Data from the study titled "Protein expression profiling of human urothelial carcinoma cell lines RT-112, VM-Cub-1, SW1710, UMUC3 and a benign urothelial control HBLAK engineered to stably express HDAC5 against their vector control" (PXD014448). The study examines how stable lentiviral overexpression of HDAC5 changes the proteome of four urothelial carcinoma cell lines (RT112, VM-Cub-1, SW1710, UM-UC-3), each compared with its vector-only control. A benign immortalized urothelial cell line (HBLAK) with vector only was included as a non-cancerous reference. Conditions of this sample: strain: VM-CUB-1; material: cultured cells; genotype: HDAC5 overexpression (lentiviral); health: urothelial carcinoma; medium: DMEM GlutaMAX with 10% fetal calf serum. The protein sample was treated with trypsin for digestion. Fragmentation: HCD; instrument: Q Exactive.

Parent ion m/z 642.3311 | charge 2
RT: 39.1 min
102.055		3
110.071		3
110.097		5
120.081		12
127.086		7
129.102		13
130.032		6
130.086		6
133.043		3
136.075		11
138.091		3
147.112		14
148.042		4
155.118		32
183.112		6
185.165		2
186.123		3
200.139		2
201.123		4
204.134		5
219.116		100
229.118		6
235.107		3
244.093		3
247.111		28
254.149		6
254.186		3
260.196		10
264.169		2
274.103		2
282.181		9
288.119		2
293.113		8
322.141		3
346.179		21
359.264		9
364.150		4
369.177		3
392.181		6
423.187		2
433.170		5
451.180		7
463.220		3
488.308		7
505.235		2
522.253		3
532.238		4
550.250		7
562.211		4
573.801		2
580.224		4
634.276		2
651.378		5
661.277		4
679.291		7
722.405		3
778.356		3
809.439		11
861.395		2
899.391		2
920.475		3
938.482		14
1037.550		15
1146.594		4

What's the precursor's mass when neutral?
1282.648 Da, the result of (m/z minus 1.00728) times 2.

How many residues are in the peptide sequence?
Length: 11 residues.

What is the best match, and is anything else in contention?
M[+15.9949]VVESAYEVIK
Conf.: 99%
Other possibilities: n/a

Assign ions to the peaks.
immonium E 102.055, y1-H2O 129.102, y1-NH3 130.086, immonium Y 136.075, y1 147.112, b2-CH4SO 183.112, internal VE-CO 201.123, a2 219.116, internal VE 229.118, internal AY 235.107, b2 247.111, y2 260.196, b3-CH4SO 282.181, internal ESA 288.119, internal YE 293.113, internal SAY 322.141, b3 346.179, y3 359.264, internal AYE 364.150, internal YEV 392.181, internal ESAY 451.180, internal AYEV 463.220, y4 488.308, y6 722.405, y7 809.439, b8-CH4SO 861.395, y8-H2O 920.475, y8 938.482, y9 1037.550